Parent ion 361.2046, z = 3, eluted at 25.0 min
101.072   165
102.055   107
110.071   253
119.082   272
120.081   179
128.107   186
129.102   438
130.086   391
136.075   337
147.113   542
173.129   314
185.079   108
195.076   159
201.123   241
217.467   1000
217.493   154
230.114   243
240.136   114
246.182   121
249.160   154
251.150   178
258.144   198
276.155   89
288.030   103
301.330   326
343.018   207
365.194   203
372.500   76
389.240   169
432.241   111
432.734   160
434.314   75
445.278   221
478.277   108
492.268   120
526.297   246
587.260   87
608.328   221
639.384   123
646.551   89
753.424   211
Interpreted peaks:
| m/z | ion |
|---|---|
| 147.113 | y1 |
| 276.155 | y2 |
| 389.240 | y3 |
| 526.297 | y4 |
| 639.384 | y5 |
| 753.424 | y6 |
| 201.123 | b2 |
| 129.102 | y1-H2O |
| 130.086 | y1-NH3 |
| 258.144 | y2-H2O |
| 432.241 | y7-H2O^2 |
| 432.734 | y7-NH3^2 |
| 173.129 | a2 |
| 365.194 | int(NIH) |
| 478.277 | int(NIHI) |
| 101.072 | immonium Q |
| 102.055 | immonium E |
| 110.071 | immonium H |
Ranked matches: {"VTQNIHIEK": "almost certain"}
PTMs: none; Elemental formula: C47H80N14O15; Calculated mass: 1080.5928 Da; Intensity explained: 46%; Backbone bonds with an ion: 7 of 8; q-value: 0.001; From protein: Rho guanine nucleotide exchange factor TIAM1 (Tiam1, Q60610); Residues: 842-850; Observed mass: 1080.592 Da

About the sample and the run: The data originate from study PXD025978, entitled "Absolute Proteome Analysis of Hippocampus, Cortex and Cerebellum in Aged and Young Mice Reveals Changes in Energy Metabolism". Source organism: Mus musculus. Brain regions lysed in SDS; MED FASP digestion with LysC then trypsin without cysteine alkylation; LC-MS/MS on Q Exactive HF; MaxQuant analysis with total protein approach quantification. Experimental condition: strain: C57BL/10J; extract: SDS lysate, MED FASP LysC and trypsin digest. Peptides were produced with trypsin as the protease. Acquired on Q Exactive HF with HCD.